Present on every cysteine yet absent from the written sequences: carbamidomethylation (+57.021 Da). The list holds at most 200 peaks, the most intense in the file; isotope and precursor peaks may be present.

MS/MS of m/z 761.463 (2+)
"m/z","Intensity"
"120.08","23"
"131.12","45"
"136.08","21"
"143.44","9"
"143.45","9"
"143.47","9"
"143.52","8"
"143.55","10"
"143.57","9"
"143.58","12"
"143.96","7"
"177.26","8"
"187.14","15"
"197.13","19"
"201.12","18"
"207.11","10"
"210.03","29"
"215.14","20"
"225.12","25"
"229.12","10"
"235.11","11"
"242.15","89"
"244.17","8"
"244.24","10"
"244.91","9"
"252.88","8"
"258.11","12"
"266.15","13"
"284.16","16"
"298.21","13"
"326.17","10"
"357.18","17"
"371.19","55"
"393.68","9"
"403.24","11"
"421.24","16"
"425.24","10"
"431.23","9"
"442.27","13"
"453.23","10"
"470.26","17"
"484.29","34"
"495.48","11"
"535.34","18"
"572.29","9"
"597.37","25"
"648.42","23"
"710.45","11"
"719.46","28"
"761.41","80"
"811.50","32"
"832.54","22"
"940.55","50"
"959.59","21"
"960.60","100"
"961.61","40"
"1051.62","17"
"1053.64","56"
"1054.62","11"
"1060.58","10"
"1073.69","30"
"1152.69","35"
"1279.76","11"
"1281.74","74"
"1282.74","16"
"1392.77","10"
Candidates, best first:
1. LTSFIGAIAIGDLVK[Label:2H(4)] (99%)
Chemical formula: C71H116[2H]4N16O20
Theoretical neutral mass: 1520.9116 Da
Bond coverage: 7 of 14
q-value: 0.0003
Neutral mass: 1520.911 Da
Stretches of unproven order: L1-T2, S3-F4, G6-A7, G11-K15
Assigned peaks:
| m/z | ion |
|---|---|
| 535.34 | y5 |
| 648.42 | y6 |
| 719.46 | y7 |
| 832.54 | y8 |
| 960.60 | y10 |
| 1073.69 | y11 |
| 215.14 | b2 |
| 197.13 | b2-H2O |
| 284.16 | b3-H2O |
| 431.23 | b4-H2O |
| 187.14 | a2 |
| 242.15 | int(IGA) |
| 298.21 | int(IAI) |
| 357.18 | int(AIGD) |
| 120.08 | Imm-F |
| 961.61 | y10 13C |

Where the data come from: The sample was obtained from Homo sapiens. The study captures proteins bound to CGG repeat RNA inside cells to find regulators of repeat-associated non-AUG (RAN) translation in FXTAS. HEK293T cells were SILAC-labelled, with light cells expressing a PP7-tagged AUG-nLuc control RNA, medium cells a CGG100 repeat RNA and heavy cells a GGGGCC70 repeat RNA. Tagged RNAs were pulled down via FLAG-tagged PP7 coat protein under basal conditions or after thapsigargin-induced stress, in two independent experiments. Sample conditions: strain: HEK293T; material: cells; extract: FLAG pull-down of PP7-tagged RNA. Protease used: trypsin. Setup: Orbitrap Fusion, HCD.